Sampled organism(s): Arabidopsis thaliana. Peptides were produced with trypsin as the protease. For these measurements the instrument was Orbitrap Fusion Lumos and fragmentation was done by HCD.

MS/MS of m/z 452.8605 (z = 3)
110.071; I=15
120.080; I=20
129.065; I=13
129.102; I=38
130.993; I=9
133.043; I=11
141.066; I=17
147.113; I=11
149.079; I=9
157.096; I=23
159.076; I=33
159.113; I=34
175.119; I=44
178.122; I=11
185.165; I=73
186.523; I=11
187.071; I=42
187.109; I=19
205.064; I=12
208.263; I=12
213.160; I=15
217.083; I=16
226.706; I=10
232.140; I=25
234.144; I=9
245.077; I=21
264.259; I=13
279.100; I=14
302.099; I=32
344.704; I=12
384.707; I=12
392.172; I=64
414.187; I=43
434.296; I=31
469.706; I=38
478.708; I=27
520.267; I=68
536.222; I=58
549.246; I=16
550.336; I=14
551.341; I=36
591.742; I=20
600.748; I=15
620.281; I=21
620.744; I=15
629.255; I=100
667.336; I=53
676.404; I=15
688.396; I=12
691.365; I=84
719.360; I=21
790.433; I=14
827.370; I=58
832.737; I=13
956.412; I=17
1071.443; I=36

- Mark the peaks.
  y1	175.119
y2	232.140
y3	392.172
y4	520.267
y5	667.336
y6	827.370
y6++	414.187
y7	956.412
y7++	478.708
y8	1071.443
y8++	536.222
y9++	600.748
y10++	629.255
b2	157.096
b10++	591.742
y7-H2O++	469.706
y10-NH3++	620.744
a2	129.102
int GE-CO	159.076
int GE	187.071
int ED-CO	217.083
int ED	245.077
int GED	302.099
imm F	120.080
imm C(cam)	133.043

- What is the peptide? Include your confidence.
  VGEDEC(+57.02)FKC(+57.02)GR, very high

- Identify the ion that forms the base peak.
  m/z 629.255 is identified as y10++, representing the last 10 residues (GEDECFKCGR), charge 2+.